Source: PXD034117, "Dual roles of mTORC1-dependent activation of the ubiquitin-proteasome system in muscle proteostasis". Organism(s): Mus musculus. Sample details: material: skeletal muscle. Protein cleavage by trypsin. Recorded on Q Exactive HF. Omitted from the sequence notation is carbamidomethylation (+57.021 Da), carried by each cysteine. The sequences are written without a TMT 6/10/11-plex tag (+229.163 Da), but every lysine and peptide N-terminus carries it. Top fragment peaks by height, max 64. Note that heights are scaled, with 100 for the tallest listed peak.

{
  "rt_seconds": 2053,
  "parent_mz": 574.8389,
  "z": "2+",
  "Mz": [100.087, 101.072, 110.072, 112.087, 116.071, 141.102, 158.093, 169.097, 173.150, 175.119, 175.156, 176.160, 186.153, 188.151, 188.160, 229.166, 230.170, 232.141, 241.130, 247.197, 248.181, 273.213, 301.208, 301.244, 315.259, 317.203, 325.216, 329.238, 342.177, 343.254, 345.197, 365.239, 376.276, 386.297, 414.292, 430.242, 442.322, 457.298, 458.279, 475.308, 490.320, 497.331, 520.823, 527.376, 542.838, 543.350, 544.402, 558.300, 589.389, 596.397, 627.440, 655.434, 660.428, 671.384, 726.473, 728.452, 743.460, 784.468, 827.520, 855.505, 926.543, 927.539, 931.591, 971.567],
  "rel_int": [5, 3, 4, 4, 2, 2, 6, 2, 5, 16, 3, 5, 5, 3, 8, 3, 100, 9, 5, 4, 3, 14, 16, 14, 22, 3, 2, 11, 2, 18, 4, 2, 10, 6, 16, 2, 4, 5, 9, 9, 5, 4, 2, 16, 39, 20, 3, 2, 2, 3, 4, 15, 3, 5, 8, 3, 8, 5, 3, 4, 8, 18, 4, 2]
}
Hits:
#1 AILQATM[Oxidation]R (99%)
Mods: oxidation on M7 | Chemical formula: C46[13C]4H90N13[15N]O14S | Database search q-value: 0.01 | Protein match: Aminoacyl tRNA synthase complex-interacting multifunctional protein 1 (Aimp1, P31230) | Organism: Mus musculus | Residues whose order the peaks leave open: none
Peak assignments: 175.12 = y1; 301.21 = b1; 414.29 = b2; 527.38 = b3; 655.43 = b4; 726.47 = b5; 827.52 = b6; 158.09 = y1-NH3; 430.24 = y4-CH4SO; 558.30 = y5-CH4SO; 671.38 = y6-CH4SO; 784.47 = y7-CH4SO; 273.21 = a1; 386.30 = a2; 627.44 = a4; 542.84 = parent-CH4SO^2; 101.07 = imm. Q; 112.09 = imm. R-NH3; 230.17 = tag ion